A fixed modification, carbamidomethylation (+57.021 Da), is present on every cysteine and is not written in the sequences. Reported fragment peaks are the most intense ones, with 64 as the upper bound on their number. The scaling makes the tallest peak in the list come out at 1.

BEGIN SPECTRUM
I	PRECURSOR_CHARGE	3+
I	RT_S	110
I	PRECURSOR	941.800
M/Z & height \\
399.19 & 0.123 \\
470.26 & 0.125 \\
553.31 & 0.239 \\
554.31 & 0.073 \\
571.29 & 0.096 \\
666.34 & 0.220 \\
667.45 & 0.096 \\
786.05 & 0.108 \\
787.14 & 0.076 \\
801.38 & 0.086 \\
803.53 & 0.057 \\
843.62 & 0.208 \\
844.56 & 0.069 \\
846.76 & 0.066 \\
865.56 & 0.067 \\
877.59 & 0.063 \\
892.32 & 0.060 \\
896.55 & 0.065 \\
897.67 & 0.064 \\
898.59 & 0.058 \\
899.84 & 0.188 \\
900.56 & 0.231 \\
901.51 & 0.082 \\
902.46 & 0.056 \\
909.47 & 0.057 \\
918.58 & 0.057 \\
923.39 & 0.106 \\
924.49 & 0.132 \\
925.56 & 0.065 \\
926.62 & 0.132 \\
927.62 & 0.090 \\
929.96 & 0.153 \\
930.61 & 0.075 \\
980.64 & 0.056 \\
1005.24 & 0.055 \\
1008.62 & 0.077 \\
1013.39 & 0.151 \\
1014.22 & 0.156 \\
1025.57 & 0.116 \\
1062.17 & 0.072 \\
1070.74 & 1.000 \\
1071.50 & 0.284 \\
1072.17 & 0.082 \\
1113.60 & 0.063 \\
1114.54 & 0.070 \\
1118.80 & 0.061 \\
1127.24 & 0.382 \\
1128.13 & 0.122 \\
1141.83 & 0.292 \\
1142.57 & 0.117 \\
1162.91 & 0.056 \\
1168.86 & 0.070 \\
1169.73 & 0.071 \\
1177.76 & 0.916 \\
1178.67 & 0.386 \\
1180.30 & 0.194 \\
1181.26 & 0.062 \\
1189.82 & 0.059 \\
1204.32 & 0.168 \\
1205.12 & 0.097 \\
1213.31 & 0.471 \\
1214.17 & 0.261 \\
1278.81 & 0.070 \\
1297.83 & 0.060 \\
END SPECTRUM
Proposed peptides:
1) [+26.0157]-LGAMATINQVIDQETAQLVAEEMGHK: highly likely
PTMs: an acetaldehyde adduct on the N-terminus; Matched intensity: 61%; Bond coverage: 12 of 25; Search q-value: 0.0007
Fragment matches:
mz,ion
399.19,b4+
470.26,b5+
553.31,b6-H2O+
554.31,b6-H2O+ iso1
571.29,b6+
666.34,b7-H2O+
667.45,b7-H2O+ iso1
786.05,y14++
801.38,y7+
843.62,y15++
899.84,y16++
900.56,y8+
901.51,y8+ iso1
909.47,b9-NH3+
926.62,b9+
927.62,b9+ iso1
1008.62,b10-NH3+
1013.39,y9+ or y18++
1025.57,b10+
1070.74,y19++
1127.24,y20++
1141.83,y10+
1177.76,y21++
1204.32,y22-H2O++
1213.31,y22++
1278.81,y23++

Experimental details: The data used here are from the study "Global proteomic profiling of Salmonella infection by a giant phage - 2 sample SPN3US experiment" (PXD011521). The proteins underwent trypsin digestion. Recorded on LTQ Orbitrap Velos. Fragment tolerance: 0.5 m/z.